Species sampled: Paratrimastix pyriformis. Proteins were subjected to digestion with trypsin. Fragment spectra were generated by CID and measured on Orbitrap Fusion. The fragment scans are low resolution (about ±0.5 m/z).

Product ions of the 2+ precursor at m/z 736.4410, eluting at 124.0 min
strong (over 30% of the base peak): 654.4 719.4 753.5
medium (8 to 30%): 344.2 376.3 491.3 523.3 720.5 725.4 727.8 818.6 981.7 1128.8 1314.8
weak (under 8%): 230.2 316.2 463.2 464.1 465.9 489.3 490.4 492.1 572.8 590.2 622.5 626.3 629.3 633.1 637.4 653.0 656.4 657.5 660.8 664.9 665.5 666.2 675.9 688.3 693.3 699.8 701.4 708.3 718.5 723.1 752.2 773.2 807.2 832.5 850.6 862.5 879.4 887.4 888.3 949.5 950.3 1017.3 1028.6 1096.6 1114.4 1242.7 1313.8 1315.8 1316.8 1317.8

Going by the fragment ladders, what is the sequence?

Precursor m/z 736.4410 at 2+ works out to 1470.867 Da neutral mass.

Reading from the C-terminal end, the y series starts at water plus a proton (19.018):
y1 376.3: +357.3 = K(+229.16)
y2 523.3: +147.0 = F
y4 719.4: +196.1 = perhaps P + V (order unknown)
y5 818.6: +99.2 = V
y6 981.7: +163.1 = Y
y7 1128.8: +147.1 = F
Final y -> MH+: 343.1 = N with the terminal +229.16

b series | from N-terminus | start H+ (1.007):
b1 344.2: +343.2 = N with the terminal +229.16
b2 491.3: +147.1 = F
b3 654.4: +163.1 = Y
b4 753.5: +99.1 = V
b6 949.5: +196.0 = perhaps P + V (order unknown)
b7 1096.6: +147.1 = F
End of the b ladder to MH+ - H2O: 357.3 = K(+229.16)

Partial sequence: [+229.1629]-NFYV{196.0}FK[+229.1629].

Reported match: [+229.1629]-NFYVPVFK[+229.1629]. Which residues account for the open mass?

The gap of 196.0 is PV, calculated 196.121.
The peptide's calculated mass is 1470.864 Da.

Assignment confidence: 99%
What each peak is: 719.4 = y4, 753.5 = b4, 654.4 = b3, 727.8 = prec-18(2+), 818.6 = y5, 981.7 = y6, 523.3 = y2, 491.3 = b2, 344.2 = b1, 725.4 = a4, 720.5 = y4 13C, 1128.8 = y7, 376.3 = y1, 463.2 = a2, 949.5 = b6, 626.3 = a3, 1096.6 = b7, 637.4 = b3-17, 832.5 = b5-18, 492.1 = b2 13C